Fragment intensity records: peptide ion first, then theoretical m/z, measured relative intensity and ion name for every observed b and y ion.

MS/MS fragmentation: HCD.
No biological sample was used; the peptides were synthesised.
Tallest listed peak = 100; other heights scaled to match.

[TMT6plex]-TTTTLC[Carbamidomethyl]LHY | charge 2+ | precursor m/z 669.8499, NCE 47
182.081 3 y1
319.140 19 y2
331.218 25 b1
432.266 24 b2
533.313 53 b3
634.361 100 b4
747.445 29 b5
907.476 8 b6

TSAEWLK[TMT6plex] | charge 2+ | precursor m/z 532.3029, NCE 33
189.087 13 b2
260.124 10 b3
376.276 94 y1
389.167 16 b4
489.360 100 y2
575.246 3 b5
675.439 64 y3
804.482 20 y4
875.519 7 y5

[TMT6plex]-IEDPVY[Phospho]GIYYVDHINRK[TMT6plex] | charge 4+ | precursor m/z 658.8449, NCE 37
323.714 1 y3++
343.254 11 b1
376.276 12 y1
380.256 2 y4++
425.245 1 y8+++
448.785 70 y5++
472.297 13 b2
479.600 4 y9+++
506.298 15 y6++
555.833 26 y7++
587.324 100 b3
637.364 57 y8++
646.420 2 y3
682.685 2 y14+++
684.377 35 b4
718.896 81 y9++
759.504 2 y4
775.438 7 y10++
783.445 43 b5
803.949 37 y11++
896.563 4 y5
925.464 16 y12++
1011.590 2 y6
1026.475 4 b6
1083.496 16 b7
1110.658 2 y7
1196.580 2 b8

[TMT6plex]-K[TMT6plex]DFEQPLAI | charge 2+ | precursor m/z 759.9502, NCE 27
203.139 2 y2
413.276 20 y4
489.787 7 b4++
541.334 2 y5
553.816 38 b5++
602.342 18 b6++
658.884 85 b7++
694.403 100 b8++
702.455 5 b2
978.566 4 b4
1106.625 14 b5

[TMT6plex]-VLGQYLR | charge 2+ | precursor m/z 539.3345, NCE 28
175.119 100 y1
329.239 50 b1
627.403 50 b4
749.430 50 y6
790.466 50 b5
903.550 50 b6

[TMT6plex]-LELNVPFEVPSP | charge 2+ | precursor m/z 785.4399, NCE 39
116.071 30 y1
203.103 27 y2
300.155 40 y3
343.254 8 b1
399.224 2 y4
472.297 21 b2
585.381 18 b3
699.424 100 b4
798.492 87 b5
895.545 2 b6
1042.613 6 b7
1171.656 16 b8
1270.724 3 b9

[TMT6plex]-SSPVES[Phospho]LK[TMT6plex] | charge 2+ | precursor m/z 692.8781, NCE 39
317.202 88 b1
376.276 71 y1
404.234 100 b2
489.360 40 y2
501.287 3 b3
600.355 31 b4
729.398 30 b5

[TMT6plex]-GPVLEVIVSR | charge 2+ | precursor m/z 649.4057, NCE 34
175.119 100 y1
262.151 17 y2
287.192 98 b1
361.219 12 y3
384.244 3 b2
474.303 9 y4
483.313 23 b3
506.314 6 y9++
573.372 55 y5
596.397 26 b4
702.414 12 y6
725.440 65 b5
815.499 11 y7
824.508 45 b6
914.567 2 y8
937.592 33 b7
1011.620 29 y9
1036.660 13 b8
1123.692 11 b9